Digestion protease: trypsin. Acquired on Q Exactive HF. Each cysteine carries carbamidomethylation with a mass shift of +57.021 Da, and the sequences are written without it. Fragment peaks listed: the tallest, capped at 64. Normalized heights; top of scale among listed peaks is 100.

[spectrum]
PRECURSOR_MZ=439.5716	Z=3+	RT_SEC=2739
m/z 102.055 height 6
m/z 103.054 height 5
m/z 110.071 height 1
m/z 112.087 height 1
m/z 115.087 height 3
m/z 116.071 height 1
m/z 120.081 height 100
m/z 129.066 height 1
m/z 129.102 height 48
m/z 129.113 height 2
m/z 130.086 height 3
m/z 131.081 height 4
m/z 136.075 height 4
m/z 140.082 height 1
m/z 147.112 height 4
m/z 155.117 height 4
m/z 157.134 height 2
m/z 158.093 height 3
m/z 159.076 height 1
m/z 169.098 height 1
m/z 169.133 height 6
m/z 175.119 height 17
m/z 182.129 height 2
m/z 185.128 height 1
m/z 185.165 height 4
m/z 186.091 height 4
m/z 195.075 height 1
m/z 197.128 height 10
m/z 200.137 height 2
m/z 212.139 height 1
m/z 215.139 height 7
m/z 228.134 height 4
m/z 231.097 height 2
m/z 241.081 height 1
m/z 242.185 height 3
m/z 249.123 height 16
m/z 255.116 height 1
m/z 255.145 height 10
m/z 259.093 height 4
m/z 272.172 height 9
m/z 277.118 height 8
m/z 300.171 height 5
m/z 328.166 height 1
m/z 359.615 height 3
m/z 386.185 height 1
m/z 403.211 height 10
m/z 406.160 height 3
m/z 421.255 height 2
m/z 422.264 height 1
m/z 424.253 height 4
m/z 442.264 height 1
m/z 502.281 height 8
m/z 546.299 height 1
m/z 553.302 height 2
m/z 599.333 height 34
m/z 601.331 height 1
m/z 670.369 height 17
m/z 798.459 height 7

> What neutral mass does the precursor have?
The neutral mass is 1315.693 Da, from (m/z − 1.00728) × 3.

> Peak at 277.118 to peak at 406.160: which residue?
The gap is 129.042, which matches glutamate (E), residue mass 129.043.

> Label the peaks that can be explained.
m/z 102.06: imm. E
m/z 112.09: imm. R-NH3
m/z 120.08: imm. F
m/z 129.11: imm. R
m/z 158.09: y1-NH3
m/z 169.10: AP internal
m/z 169.13: PV-CO internal
m/z 175.12: y1
m/z 197.13: PV internal
m/z 200.14: KA internal
m/z 231.10: EE-CO internal
m/z 241.08: EE-H2O internal
m/z 242.19: IK internal
m/z 249.12: a2
m/z 255.15: y2-NH3
m/z 259.09: EE internal
m/z 272.17: y2
m/z 277.12: b2
m/z 300.17: y5 2+
m/z 328.17: PVM internal
m/z 386.19: y3-NH3
m/z 403.21: y3
m/z 406.16: b3
m/z 442.26: EIKA internal
m/z 502.28: y4
m/z 599.33: y5
m/z 670.37: y6
m/z 798.46: y7

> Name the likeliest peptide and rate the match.
FEEIKAPVMPR
Estimated probability: 99%

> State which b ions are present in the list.
b2 and b3.

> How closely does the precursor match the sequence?
Calculated m/z 439.5726 implies an error of -2.2 ppm.

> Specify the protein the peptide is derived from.
Methyltransferase domain-containing protein (SAMN04488557_3936, A0A1I7NW62, Hyphomicrobium facile), residues 164 to 174.

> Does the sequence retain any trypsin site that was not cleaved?
1; cleavage was missed after K5.